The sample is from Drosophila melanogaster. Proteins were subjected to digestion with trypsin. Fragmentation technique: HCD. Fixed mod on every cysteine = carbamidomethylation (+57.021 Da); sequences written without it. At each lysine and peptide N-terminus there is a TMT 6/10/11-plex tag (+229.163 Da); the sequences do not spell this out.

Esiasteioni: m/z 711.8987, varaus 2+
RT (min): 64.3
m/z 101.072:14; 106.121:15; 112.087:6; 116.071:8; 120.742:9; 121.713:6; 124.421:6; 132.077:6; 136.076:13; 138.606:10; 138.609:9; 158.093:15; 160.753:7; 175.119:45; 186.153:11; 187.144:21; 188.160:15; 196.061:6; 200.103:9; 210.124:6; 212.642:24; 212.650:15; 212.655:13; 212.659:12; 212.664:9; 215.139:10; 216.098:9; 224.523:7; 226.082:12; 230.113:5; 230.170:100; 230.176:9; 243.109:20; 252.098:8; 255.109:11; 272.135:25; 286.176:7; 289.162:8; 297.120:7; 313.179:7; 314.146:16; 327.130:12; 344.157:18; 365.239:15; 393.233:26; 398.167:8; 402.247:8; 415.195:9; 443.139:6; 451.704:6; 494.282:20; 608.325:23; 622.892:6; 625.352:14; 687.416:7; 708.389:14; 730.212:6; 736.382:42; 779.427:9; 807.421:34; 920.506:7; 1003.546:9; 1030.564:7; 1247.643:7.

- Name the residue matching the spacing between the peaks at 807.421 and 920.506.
  Peak-to-peak difference 113.085; matches leucine or isoleucine (L/I), residue mass 113.084.

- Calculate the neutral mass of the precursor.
  By the relation M = (m/z − 1.00728) × 2, M is 1421.783 Da.

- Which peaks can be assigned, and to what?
  101.072 immonium Q; 112.087 immonium R-NH3; 136.076 immonium Y; 158.093 y1-NH3; 175.119 y1; 230.170 intact tag; 272.135 y2-NH3; 286.176 internal ALT; 289.162 y2; 314.146 internal NQA; 344.157 internal TNQ; 365.239 a1; 393.233 b1; 402.247 y3; 415.195 internal TNQA; 494.282 b2; 608.325 b3; 687.416 y6; 708.389 a4; 736.382 b4; 779.427 a5; 807.421 b5; 920.506 b6; 1003.546 b7-H2O; 1030.564 y9

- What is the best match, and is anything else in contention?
  - YTNQALTINR [0.99]

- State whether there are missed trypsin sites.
  No missed sites.